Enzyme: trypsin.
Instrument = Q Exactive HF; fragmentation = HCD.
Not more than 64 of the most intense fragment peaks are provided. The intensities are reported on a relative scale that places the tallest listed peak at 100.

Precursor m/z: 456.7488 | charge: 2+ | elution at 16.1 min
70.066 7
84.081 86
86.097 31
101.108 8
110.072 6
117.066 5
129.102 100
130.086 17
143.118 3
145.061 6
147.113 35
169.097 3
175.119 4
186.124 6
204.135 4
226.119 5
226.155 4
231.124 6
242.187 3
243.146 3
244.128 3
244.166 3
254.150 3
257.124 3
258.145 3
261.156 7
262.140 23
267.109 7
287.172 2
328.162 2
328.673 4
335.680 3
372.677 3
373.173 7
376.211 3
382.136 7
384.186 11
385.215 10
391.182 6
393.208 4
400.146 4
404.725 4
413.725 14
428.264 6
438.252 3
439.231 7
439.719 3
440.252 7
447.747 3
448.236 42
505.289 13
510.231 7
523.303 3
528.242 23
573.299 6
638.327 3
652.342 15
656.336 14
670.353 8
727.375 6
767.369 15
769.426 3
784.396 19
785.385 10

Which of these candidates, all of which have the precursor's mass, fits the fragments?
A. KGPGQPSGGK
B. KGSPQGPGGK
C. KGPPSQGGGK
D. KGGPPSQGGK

D, sequence KGGPPSQGGK.

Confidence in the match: high, 99%
Assignments:
mz,ion
70.066,P immonium
84.081,K-NH3 immonium
101.108,a1
129.102,y1-H2O
130.086,y1-NH3
147.113,y1
169.097,b2-NH3
186.124,b2
204.135,y2
226.119,b3-NH3
243.146,b3
244.128,y3-NH3
261.156,y3
335.680,y7^2+
384.186,y9-NH3^2+
447.747,parent-H2O^2+
448.236,parent-NH3^2+
573.299,y6
652.342,b7
670.353,y7
727.375,y8
767.369,y9-NH3
784.396,y9